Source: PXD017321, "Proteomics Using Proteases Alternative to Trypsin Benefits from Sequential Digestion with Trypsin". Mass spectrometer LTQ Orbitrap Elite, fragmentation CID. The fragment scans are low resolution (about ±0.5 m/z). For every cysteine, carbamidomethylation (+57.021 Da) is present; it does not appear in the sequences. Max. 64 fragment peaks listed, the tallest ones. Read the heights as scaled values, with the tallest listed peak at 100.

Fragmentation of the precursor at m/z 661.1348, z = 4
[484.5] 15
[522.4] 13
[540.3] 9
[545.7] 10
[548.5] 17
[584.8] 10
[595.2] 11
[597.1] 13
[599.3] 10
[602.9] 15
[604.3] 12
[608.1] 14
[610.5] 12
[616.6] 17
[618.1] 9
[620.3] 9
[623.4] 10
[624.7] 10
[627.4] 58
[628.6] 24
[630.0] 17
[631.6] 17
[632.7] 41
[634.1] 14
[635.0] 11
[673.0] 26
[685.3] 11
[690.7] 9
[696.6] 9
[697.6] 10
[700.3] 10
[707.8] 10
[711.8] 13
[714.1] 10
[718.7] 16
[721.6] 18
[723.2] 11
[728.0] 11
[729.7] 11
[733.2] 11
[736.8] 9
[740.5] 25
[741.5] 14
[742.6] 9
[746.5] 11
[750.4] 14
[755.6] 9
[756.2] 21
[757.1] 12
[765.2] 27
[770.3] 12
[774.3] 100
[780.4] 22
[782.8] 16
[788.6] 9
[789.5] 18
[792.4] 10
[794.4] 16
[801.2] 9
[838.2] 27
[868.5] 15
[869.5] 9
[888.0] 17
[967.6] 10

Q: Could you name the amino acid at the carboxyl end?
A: G, glycine.

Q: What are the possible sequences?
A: DRILEIKVKPGWKAGTKIKFAGEG
Confidence: confident
Other possibilities: none in contention

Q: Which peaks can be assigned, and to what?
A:
  627.4 b5
  628.6 b5 isotope
  718.7 b12^2+
  740.5 b6
  741.5 b6 isotope
  774.3 y15^2+
  782.8 b13^2+
  868.5 b7
  869.5 b7 isotope
  967.6 b8